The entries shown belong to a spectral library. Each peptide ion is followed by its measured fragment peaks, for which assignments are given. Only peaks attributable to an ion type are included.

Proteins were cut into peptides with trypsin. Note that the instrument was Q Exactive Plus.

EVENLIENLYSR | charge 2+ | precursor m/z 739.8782
102.055	17	a1
136.076	26	Y immonium
175.119	14	y1
200.139	5	internal-NL-CO
201.123	42	a2
211.107	22	b2-H2O
216.099	4	internal-EN-CO
226.082	14	internal-EN-H2O
228.133	6	internal-NL
229.117	18	b2
244.092	25	internal-EN
262.151	20	y2
339.166	5	internal-ENL-H2O
340.150	11	b3-H2O
357.177	15	internal-ENL
425.214	13	y3
454.193	20	b4-H2O
455.177	4	b4-NH3
472.202	5	b4
538.299	6	y4
567.278	24	b5-H2O
585.285	16	b5
652.339	31	y5
781.382	100	y6
894.465	99	y7
1007.550	28	y8
1104.570	4	y9-NH3
1121.593	31	y9
1250.636	25	y10
Conf.: almost certain